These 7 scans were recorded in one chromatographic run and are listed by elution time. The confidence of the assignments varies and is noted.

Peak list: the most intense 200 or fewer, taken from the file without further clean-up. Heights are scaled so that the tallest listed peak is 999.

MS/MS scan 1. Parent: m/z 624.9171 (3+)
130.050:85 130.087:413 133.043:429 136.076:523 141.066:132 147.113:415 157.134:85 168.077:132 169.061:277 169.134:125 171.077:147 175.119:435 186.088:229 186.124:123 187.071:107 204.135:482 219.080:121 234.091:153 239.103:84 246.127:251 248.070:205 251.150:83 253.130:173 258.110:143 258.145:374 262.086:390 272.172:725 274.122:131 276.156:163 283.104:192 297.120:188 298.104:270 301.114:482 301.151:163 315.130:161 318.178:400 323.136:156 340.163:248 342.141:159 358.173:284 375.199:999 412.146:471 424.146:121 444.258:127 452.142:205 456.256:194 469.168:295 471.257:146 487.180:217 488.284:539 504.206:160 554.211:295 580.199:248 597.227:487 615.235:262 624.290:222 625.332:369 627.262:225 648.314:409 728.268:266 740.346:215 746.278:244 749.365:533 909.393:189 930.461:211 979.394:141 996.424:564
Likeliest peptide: QGEN(deam)GQMMSC(cam)TC(cam)LGNGK
Est. probability: 70%
Runners-up: QGENGQ(deam)MMSC(cam)TC(cam)LGNGK (15%)
Neutral mass: 1871.729 Da
Ions assigned (first sequence): 130.087 (y1-NH3+), 133.043 (imm(C(cam))), 147.113 (y1+), 168.077 (b2-H2O+), 169.061 (b2-NH3+), 186.088 (b2+), 186.124 (y2-H2O+), 187.071 (internal GE), 204.135 (y2+), 219.080 (internal MS), 234.091 (internal C(cam)T-CO), 246.127 (internal C(cam)L-CO), 248.070 (internal SC(cam)), 262.086 (internal C(cam)T), 274.122 (internal C(cam)L), 297.120 (b3-H2O+), 298.104 (b3-NH3+), 301.114 (internal N(deam)GQ), 301.151 (y3-NH3+), 315.130 (b3+), 318.178 (y3+), 358.173 (y4-NH3+), 375.199 (y4+), 412.146 (b4-H2O+), 469.168 (b5-H2O+), 471.257 (y5-NH3+), 487.180 (b5+), 488.284 (y5+), 597.227 (b6-H2O+), 615.235 (b6+), 648.314 (y6+), 728.268 (b7-H2O+), 746.278 (b7+), 749.365 (y7+), 909.393 (y8+), 979.394 (y9-NH3+), 996.424 (y9+)

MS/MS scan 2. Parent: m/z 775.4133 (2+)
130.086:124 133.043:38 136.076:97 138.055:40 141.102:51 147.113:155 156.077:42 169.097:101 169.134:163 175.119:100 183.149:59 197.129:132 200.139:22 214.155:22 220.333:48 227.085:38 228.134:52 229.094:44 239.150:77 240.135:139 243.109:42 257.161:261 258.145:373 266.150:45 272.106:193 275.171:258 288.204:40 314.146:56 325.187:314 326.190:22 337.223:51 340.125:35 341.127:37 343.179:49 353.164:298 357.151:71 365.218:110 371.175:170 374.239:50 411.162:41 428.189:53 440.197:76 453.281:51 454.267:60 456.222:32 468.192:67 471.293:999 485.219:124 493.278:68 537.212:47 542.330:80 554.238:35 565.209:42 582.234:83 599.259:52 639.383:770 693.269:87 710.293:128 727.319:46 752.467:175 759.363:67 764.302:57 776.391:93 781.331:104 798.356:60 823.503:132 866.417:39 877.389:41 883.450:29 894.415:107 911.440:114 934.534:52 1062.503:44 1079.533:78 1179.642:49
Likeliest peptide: C(pyrocam)KVNNQALPAPVQK
Est. probability: 75%
Neutral mass: 1548.812 Da
Ions assigned: 130.086 (y1-NH3+), 141.102 (internal PA-CO), 147.113 (y1+), 169.097 (internal PA), 169.134 (internal PV-CO), 197.129 (internal PV), 200.139 (internal VQ-CO), 228.134 (internal VQ), 229.094 (internal NN), 243.109 (internal NQ), 257.161 (y2-H2O+), 258.145 (y2-NH3+), 266.150 (internal PAP), 272.106 (b2+), 275.171 (y2+), 314.146 (internal NQA), 325.187 (internal PVQ), 326.190 (internal PVQ M+1), 343.179 (a3+), 353.164 (b3-H2O+), 357.151 (internal NNQ), 365.218 (internal PAPV), 371.175 (b3+), 374.239 (y3+), 428.189 (internal NNQA), 453.281 (y4-H2O+), 454.267 (y4-NH3+), 456.222 (b8++), 468.192 (b4-NH3+), 471.293 (y4+), 485.219 (b4+), 493.278 (internal PAPVQ), 542.330 (y5+), 582.234 (b5-NH3+), 599.259 (b5+), 639.383 (y6+), 710.293 (b6-NH3+), 727.319 (b6+), 752.467 (y7+), 781.331 (b7-NH3+), 798.356 (b7+), 823.503 (y8+), 883.450 (a8+), 894.415 (b8-NH3+), 911.440 (b8+), 934.534 (y9-NH3+), 1062.503 (b10-NH3+), 1079.533 (b10+), 1179.642 (y11+)

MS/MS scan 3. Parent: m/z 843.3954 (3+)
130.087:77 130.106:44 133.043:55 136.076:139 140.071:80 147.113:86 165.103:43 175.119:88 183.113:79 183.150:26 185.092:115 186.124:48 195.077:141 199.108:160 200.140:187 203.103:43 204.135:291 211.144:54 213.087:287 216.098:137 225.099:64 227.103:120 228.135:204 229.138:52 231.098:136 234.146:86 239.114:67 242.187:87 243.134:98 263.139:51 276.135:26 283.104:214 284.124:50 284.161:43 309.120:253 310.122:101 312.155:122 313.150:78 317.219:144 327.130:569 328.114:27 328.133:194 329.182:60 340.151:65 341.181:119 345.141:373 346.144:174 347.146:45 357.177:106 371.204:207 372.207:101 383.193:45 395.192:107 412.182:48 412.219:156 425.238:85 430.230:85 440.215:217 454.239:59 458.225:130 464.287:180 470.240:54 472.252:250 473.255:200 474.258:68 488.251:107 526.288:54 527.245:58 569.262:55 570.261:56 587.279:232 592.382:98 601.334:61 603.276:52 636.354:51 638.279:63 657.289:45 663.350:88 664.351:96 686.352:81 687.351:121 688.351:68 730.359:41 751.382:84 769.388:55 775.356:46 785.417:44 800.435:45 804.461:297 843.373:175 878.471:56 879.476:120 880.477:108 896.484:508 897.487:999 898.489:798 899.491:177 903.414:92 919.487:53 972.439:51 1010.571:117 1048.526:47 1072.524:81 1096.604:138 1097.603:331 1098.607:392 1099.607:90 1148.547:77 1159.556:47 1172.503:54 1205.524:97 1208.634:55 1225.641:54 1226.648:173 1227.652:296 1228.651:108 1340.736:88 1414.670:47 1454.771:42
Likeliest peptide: LKPEPDAQC(cam)AAFQEDPDKFLGK, carrying an aluminium ion in place of three protons (+23.958 Da) at an undetermined site
Est. probability: 40%
Neutral mass: 2527.164 Da
Ions assigned: 130.087 (y1-NH3+), 133.043 (imm(C(cam))), 147.113 (y1+), 186.124 (y2-H2O+), 204.135 (y2+), 242.187 (b2+), 317.219 (y3+), 464.287 (y4+), 592.382 (y5+), 775.356 (b7+), 804.461 (y7+), 903.414 (b8+), 919.487 (y8+), 1048.526 (y9+), 1159.556 (y10-NH3+), 1205.524 (b11+)

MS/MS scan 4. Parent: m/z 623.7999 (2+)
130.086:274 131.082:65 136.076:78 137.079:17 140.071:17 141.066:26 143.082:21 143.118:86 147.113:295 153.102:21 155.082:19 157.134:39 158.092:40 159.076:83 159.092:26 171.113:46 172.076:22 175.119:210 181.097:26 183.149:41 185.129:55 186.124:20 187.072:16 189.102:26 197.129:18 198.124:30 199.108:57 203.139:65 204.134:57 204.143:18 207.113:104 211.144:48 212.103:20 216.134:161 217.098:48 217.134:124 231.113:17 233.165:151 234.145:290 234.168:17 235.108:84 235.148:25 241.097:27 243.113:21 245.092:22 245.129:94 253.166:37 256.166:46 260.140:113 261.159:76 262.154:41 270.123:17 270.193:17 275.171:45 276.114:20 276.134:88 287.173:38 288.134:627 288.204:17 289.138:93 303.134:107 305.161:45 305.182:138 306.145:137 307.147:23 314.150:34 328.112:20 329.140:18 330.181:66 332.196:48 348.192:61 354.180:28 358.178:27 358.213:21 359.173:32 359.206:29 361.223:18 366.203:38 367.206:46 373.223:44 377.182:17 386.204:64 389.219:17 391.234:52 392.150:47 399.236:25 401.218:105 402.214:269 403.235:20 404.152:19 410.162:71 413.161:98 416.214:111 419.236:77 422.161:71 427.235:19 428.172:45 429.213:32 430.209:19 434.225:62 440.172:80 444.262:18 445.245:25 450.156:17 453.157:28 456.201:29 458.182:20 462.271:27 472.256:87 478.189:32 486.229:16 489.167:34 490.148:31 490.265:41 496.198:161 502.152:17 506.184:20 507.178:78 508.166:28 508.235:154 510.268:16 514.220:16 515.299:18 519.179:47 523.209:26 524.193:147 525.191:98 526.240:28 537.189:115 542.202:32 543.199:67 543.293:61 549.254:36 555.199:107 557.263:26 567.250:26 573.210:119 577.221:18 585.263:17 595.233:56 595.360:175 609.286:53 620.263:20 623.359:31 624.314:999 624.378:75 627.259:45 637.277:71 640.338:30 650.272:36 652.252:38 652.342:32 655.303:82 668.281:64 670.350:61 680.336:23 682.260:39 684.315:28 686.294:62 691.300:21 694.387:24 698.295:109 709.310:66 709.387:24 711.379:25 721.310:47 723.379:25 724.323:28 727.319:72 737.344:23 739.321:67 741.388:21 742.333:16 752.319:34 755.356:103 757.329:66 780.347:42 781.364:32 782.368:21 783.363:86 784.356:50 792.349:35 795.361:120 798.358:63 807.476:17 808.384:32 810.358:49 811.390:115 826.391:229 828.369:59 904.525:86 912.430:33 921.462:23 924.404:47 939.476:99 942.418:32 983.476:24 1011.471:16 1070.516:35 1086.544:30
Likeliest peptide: ASFLAAIDEASK with an aluminium ion in place of three protons (+23.958 Da); the site is not settled
Est. probability: 90%
Neutral mass: 1245.585 Da
Ions assigned: 130.086 (y1-NH3+), 131.082 (a2+), 141.066 (b2-H2O+), 147.113 (y1+), 159.076 (b2+), 216.134 (y2-H2O+), 234.145 (y2+), 235.148 (y2+ M+1), 256.166 (internal LAA), 287.173 (y3-H2O+), 288.134 (b3-H2O+), 289.138 (b3-H2O+ M+1), 305.182 (y3+), 306.145 (b3+), 307.147 (b3+ M+1), 330.181 (internal SFL-H2O), 332.196 (internal FLA), 348.192 (internal SFL), 401.218 (b4-H2O+), 403.235 (internal FLAA), 416.214 (y4-H2O+), 434.225 (y4+), 453.157 (internal AID(al)E), 462.271 (a5+), 472.256 (b5-H2O+), 490.265 (b5+), 543.293 (b6-H2O+), 555.199 (y5-H2O+), 573.210 (y5+), 668.281 (y6-H2O+), 686.294 (y6+), 739.321 (y7-H2O+), 757.329 (y7+), 795.361 (b8-H2O+), 810.358 (y8-H2O+), 828.369 (y8+), 924.404 (b9-H2O+), 942.418 (b9+), 1070.516 (y10-H2O+)

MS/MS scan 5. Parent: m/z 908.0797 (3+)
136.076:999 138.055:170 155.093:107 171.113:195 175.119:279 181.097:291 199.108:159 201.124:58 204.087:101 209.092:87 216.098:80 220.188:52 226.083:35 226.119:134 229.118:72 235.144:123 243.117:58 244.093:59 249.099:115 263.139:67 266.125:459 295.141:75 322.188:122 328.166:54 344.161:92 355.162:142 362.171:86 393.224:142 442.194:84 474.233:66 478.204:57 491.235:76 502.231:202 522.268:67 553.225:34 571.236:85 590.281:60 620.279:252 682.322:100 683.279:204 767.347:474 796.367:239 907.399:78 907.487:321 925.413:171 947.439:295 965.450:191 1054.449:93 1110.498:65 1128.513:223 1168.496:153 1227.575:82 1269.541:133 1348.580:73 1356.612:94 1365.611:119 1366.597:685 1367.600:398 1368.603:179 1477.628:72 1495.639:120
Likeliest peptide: no reliable match
Neutral mass: 2721.217 Da

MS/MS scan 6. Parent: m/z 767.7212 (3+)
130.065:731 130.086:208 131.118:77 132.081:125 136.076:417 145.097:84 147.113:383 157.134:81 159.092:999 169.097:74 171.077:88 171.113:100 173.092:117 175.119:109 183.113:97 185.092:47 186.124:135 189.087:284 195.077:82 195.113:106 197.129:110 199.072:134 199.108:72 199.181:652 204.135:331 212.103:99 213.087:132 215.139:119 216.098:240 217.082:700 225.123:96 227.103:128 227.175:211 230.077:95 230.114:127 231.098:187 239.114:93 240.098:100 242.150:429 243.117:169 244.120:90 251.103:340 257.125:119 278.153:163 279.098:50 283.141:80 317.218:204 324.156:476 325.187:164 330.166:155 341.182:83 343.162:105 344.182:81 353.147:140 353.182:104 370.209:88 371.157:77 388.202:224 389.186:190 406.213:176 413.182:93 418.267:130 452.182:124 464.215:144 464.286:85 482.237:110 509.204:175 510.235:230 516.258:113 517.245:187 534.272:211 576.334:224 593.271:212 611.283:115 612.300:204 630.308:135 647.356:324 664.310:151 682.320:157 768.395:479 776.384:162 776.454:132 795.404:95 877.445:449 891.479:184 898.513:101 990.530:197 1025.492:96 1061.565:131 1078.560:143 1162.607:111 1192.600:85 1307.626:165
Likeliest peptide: SQ(deam)LQTAPPEWTALTEIQQMK
Est. probability: 95%
Mods: deamidation on Q2
Chemical formula: C101H161N25O34S
Theoretical neutral mass: 2300.1358 Da
Cleavages seen: 12 of 19
Neutral mass: 2300.142 Da
Ions assigned: 130.086 (y1-NH3+), 147.113 (y1+), 159.092 (imm(W)), 189.087 (a2+), 199.072 (b2-H2O+), 217.082 (b2+), 278.153 (y2+), 324.156 (internal PPE), 330.166 (b3+), 344.182 (internal LTE), 370.209 (internal IQQ), 388.202 (y3-H2O+), 389.186 (y3-NH3+), 406.213 (y3+), 413.182 (internal PEW), 510.235 (internal PPEW), 516.258 (y4-H2O+), 517.245 (y4-NH3+), 534.272 (y4+), 611.283 (internal PPEWT), 612.300 (b6-H2O+), 630.308 (b6+), 647.356 (y5+), 682.320 (internal PPEWTA), 877.445 (y7+), 990.530 (y8+), 1061.565 (y9+), 1162.607 (y10+)

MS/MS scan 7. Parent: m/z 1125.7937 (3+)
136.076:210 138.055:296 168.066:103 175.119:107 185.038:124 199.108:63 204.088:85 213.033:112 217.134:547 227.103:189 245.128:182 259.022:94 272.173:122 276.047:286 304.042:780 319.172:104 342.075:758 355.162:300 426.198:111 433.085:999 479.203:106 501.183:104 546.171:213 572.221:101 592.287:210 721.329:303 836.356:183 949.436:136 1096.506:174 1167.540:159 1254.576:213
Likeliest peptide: C(pyrocam)C(cam)ELPFPEQAC(cam)C(cam)AEEEKSAFIDELC(cam)GSR
Est. probability: 40%
Neutral mass: 3374.359 Da
Ions assigned: 175.119 (y1+), 199.108 (internal PE-CO), 217.134 (internal PF-CO), 227.103 (internal PE), 245.128 (internal PF), 276.047 (a2+), 304.042 (b2+), 319.172 (y3+), 355.162 (internal PEQ), 426.198 (internal PEQA), 433.085 (b3+), 479.203 (y4+), 546.171 (b4+), 592.287 (y5+), 721.329 (y6+), 836.356 (y7+), 949.436 (y8+), 1096.506 (y9+), 1167.540 (y10+), 1254.576 (y11+)

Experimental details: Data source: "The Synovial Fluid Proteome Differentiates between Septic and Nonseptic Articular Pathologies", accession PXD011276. Source organism: Equus caballus. Sample conditions: material: synovial fluid; health: healthy; collection: post mortem, abattoir; extract: ProteoMiner low-abundance protein enrichment, on-bead tryptic digest. The protease here was trypsin. MS instrument: Q Exactive.